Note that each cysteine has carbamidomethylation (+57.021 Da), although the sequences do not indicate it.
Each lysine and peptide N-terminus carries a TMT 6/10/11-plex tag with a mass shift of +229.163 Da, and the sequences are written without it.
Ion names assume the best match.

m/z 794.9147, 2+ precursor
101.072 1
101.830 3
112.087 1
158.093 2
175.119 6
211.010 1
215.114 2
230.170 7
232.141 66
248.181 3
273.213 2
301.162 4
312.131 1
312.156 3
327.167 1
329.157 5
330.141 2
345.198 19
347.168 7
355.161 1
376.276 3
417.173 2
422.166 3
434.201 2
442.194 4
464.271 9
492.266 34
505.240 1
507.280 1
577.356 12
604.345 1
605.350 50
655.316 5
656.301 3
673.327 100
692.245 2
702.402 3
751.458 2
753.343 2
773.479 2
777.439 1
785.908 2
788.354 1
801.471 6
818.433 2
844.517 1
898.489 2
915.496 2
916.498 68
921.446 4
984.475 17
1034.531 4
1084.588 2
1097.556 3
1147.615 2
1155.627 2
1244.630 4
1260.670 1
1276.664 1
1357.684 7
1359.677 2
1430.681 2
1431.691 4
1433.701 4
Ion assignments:
ion	m/z
y1 +R	175.119
y2 +G	232.141
y3 +N[Deamidated]	347.168
y4 +S	434.201
y5 +A	505.240
y7 +PA	673.327
y8 +D	788.354
y10 +PV	984.475
y11 +L	1097.556
y12 +F	1244.630
b1 +D	345.198
b2 +F	492.266
b3 +L	605.350
b4 +P	702.402
b5 +V	801.471
b6 +D	916.498
b8 +PA	1084.588
b9 +A	1155.627
b11 +SN[Deamidated]	1357.684
y1-NH3	158.093
y2-NH3	215.114
y3-H2O	329.157
y3-NH3	330.141
y4-NH3	417.173
y7-H2O	655.316
y7-NH3	656.301
b6-H2O	898.489
a2	464.271
a3	577.356
a5	773.479
parent-H2O^2	785.908
int. PVD	312.156
int. PAAS	327.167
int. DPAA	355.161
int. PAASN[Deamidated]	442.194
imm. R-NH3	112.087
whole tag	230.170
Ranking:
  DFLPVDPAASN[Deamidated]GR (almost certain)
PTMs: deamidation on N11 | Precursor error: +3.3 ppm | Matched intensity: 89% | Cleavages seen: 11 of 12 | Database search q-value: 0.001 | Protein match: Receptor-type tyrosine-protein phosphatase F (Ptprf, A2A8L5) | Protein positions: 171-183 | Organism: Mus musculus | Precursor neutral mass: 1587.815 Da | Order not shown by the fragments: P7-A8

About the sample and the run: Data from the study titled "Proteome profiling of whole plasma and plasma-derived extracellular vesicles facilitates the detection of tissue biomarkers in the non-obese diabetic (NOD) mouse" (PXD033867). The sample under study is from Mus musculus. The digestion used trypsin. MS2 spectra: HCD, acquired on Q Exactive HF.